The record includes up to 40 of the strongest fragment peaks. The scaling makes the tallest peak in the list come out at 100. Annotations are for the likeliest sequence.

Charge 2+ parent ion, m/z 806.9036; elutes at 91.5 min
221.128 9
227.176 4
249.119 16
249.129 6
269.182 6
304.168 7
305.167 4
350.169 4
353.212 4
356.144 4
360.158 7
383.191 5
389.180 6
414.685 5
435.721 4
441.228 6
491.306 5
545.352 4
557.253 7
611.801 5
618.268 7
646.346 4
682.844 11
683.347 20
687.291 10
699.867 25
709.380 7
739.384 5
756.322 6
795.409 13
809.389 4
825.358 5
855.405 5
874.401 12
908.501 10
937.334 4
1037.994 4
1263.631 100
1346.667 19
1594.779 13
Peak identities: y7 795.409 | y8 908.501 | y11 1263.631 | y12++ 682.844 | b2 249.119 | b3 350.169 | y12-H2O 1346.667 | b6-H2O 687.291 | a2 221.128 | internal PEE 356.144
Candidate peptides: {"TFTPEEISSMVLMK": "90%"}
Theoretical neutral mass: 1611.7888 Da; Bond coverage: 4 of 13; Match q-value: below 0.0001; Protein: Probable heat shock protein ssa2 (ssa2, O59855); Measured neutral mass: 1611.793 Da; Order taken from the database: T1-F2, P4-E6, S8-K14

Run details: The sample was sourced from Schizosaccharomyces pombe 927. Protease: trypsin. Data were collected on timsTOF Pro.